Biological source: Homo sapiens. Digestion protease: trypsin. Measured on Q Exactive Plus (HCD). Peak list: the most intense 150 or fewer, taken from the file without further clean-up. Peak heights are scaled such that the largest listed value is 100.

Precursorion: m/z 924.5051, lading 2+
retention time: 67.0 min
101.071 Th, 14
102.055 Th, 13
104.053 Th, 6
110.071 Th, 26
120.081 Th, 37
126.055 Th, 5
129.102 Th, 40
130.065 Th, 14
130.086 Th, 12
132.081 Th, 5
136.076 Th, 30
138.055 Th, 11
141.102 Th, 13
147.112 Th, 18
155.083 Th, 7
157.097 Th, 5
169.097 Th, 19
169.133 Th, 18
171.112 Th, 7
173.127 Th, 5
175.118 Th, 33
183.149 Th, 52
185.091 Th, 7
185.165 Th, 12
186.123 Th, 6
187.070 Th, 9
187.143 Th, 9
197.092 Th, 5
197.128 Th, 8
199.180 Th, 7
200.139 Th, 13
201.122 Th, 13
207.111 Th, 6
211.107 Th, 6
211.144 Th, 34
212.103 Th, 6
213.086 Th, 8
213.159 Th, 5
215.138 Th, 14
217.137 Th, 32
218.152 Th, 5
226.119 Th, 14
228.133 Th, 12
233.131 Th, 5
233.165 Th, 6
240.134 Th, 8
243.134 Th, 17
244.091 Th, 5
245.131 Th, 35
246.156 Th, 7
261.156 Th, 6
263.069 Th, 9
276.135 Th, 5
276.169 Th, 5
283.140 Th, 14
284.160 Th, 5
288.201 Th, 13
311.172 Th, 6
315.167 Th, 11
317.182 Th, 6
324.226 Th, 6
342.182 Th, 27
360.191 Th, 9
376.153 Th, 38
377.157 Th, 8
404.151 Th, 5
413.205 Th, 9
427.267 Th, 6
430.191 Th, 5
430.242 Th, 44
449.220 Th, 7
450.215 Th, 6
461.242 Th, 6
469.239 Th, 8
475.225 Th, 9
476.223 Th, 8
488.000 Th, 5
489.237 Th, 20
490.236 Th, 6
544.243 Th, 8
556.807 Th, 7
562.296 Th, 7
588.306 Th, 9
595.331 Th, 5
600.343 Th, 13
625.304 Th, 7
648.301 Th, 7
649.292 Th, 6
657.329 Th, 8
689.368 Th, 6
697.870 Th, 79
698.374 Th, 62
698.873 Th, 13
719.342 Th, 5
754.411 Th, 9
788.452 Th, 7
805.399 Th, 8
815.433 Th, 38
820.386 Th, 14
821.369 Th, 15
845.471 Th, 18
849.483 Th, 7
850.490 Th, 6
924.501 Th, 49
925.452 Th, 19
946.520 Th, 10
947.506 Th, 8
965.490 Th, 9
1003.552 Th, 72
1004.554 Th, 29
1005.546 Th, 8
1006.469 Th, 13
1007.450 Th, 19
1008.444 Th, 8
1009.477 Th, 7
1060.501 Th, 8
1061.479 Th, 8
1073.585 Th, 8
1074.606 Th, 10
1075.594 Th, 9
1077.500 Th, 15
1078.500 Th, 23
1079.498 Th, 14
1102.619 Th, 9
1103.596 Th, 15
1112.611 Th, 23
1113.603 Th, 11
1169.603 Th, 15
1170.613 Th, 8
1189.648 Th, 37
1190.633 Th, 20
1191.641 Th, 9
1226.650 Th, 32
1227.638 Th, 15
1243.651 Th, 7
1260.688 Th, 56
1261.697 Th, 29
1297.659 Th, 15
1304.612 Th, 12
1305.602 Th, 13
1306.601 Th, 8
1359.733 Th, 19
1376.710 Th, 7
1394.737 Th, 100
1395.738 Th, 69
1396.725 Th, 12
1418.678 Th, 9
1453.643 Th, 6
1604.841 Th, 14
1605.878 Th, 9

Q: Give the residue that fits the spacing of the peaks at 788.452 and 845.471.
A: They sit 57.019 apart, and that matches glycine (G) (residue mass 57.021).

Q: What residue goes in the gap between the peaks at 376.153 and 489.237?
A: The gap amounts to 113.084; the matching residue is leucine or isoleucine (L/I) at residue mass 113.084.

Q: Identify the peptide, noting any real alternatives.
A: LDM[+15.9949]LVASVGTGGTITGIAR
Conf.: 0.90

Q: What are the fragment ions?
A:
- M immonium, 104.053
- y1, 175.118
- a2, 201.122
- b2-18, 211.107
- y2, 246.156
- internal-ASVG, 315.167
- internal-M[+15.9949]LV, 360.191
- b3, 376.153
- b3 isotope, 377.157
- a4, 461.242
- b4, 489.237
- b4 isotope, 490.236
- b5, 588.306
- y13^2, 595.331
- y8, 788.452
- y9, 845.471
- parent^2, 924.501
- y10, 946.520
- y11, 1003.552
- y11 isotope, 1004.554
- y12, 1102.619
- y13, 1189.648
- y14-17, 1243.651
- y14, 1260.688
- y14 isotope, 1261.697

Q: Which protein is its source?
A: Cystathionine beta-synthase (CBS, P35520), residues 248 to 266.

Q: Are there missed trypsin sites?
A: Zero.